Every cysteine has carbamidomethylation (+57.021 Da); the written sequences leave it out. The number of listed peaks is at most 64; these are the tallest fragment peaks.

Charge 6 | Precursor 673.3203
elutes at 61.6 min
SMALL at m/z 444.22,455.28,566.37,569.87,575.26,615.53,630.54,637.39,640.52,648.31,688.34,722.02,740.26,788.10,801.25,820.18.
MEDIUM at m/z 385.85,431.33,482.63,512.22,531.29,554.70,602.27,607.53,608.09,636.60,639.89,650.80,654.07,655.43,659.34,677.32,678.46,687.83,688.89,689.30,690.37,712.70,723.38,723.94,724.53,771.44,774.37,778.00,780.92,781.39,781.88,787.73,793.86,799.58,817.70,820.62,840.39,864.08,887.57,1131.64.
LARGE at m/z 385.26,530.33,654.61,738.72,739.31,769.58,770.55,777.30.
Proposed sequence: SAELEFPLDEPDSMGADP[Oxidation]GPPDEKDPLGAEAAPGALGQVK isolated at M+1 (prob. 0.45) / SAELEFPLDEPDSM[Oxidation]GADPGPPDEKDPLGAEAAPGALGQVK isolated at M+1 (prob. 0.30)
These differ only in where the modification sits.
Precursor neutral mass: 4033.878 Da (M+1 peak)
Fragment ions under the best match: [(769.58, "y8"), (385.26, "y8²⁺"), (770.55, "y8 iso1"), (530.33, "b5"), (840.39, "y9"), (431.33, "y4"), (677.32, "b6"), (774.37, "b7"), (531.29, "b5 iso1"), (659.34, "b6-H2O"), (887.57, "b8"), (1131.64, "b10"), (512.22, "b5-H2O"), (678.46, "b6 iso1"), (444.22, "b8²⁺"), (615.53, "y6")]

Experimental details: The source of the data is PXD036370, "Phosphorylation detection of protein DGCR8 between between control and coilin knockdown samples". Taxonomy: Homo sapiens. The sample: material: DGCR8 protein gel band; genotype: control; extract: in-gel tryptic digest. Cleavage enzyme: trypsin. Spectra were recorded on Orbitrap Fusion using CID fragmentation. Fragment m/z values are accurate only to about 0.5.